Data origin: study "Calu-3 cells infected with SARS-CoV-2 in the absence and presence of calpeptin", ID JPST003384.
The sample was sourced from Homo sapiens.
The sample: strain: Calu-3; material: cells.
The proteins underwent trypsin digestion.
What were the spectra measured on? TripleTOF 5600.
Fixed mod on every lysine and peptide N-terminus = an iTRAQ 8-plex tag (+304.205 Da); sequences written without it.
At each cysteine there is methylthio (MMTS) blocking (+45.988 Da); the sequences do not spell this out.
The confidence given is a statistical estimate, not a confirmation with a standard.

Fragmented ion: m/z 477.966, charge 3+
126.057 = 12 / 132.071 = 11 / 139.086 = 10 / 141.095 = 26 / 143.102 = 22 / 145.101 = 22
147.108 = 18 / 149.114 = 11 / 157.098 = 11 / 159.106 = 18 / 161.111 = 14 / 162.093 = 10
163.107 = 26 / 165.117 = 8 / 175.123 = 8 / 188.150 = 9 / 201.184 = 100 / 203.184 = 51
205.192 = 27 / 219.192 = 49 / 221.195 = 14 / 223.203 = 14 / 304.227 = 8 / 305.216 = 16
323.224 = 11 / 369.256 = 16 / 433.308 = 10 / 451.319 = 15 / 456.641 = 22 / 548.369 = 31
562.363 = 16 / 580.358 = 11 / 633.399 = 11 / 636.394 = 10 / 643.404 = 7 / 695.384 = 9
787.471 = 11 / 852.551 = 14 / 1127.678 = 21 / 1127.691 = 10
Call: RTQPPPK
Estimated confidence: 0.90
Molecular formula: C50[13C]14H110N18[15N]2O16 | Backbone bonds with an ion: 4 of 6 | From protein: NADH dehydrogenase [ubiquinone] 1 alpha subcomplex subunit 7 (NDUFA7, O95182) | Taxon: Homo sapiens | Neutral mass: 1430.876 Da | Order taken from the database: R1-T2, Q3-P4
Explained peaks: 451.319: y1, 548.369: y2, 562.363: b2, 787.471: b4, 433.308: y1-H2O